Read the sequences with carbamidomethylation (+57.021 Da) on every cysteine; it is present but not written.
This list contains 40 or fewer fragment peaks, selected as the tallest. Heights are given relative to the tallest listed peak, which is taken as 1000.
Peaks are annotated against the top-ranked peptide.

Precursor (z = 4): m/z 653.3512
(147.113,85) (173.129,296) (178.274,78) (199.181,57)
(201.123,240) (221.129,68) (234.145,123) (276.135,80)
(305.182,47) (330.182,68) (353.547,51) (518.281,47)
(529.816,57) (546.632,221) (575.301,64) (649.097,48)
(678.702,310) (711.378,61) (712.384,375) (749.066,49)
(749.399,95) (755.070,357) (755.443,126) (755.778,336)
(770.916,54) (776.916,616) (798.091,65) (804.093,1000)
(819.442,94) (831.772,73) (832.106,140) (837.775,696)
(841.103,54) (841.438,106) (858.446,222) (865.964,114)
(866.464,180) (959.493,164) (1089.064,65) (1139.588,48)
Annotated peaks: 147.113 is y1 +K, 234.145 is y2 +S, 305.182 is y3 +A, 776.916 is y14 2+, 518.281 is y14 3+, 678.702 is y18 3+, 712.384 is y19 3+ +T, 755.070 is y20 3+ +Q, 804.093 is y21 3+ +F, 837.775 is y22 3+ +T, 201.123 is b2 +VT, 330.182 is b3-H2O, 173.129 is a2, 649.097 is precursor-NH3 4+, 276.135 is internal FQ
ID: VTFQTPLRDPQTHRILSPSMASK
Conf.: 0.90
Close rivals: -
PTMs: none
Mass error: +0.3 ppm
Matched intensity: 62%
Protein match: Transforming acidic coiled-coil-containing protein 3 (TACC3, Q9Y6A5)
Position in protein: 55-77
Neutral mass: 2609.376 Da

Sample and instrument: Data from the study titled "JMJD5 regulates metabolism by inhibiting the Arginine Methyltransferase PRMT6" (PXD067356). Organisms in this study: Homo sapiens and Mus musculus. Conditions of this sample: genotype: JMJD5 wild type. Proteins were digested with trypsin. These are HCD spectra acquired on Orbitrap Fusion Lumos.